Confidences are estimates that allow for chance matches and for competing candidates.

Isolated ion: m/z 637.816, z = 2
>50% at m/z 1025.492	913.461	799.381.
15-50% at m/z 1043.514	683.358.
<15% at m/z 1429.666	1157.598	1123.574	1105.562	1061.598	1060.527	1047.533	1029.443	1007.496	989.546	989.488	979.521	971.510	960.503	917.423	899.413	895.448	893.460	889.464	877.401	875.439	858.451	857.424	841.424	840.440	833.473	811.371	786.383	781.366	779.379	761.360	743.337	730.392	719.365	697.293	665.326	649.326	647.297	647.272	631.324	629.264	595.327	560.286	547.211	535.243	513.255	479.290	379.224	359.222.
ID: DVAMQVAAMNPK
P(correct): 99%
Not ruled out: none close
PTMs: none
Intensity explained: 15%
Cleavages seen: 8 of 11
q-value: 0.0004
Protein's organism: Clostridioides difficile
Matched peaks:
560.286  y5
631.324  y6
730.392  y7
786.383  b8
841.424  y8-NH3
858.451  y8
899.413  b9-H2O
917.423  b9
989.488  y9
1060.527  y10

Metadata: Organism: Clostridioides difficile 630. Experimental condition: strain: 630; method: 15N metabolic labelling; ZIC-HILIC fractionation; nanoLC FT-ICR MS/MS. Protein digestion was performed with trypsin.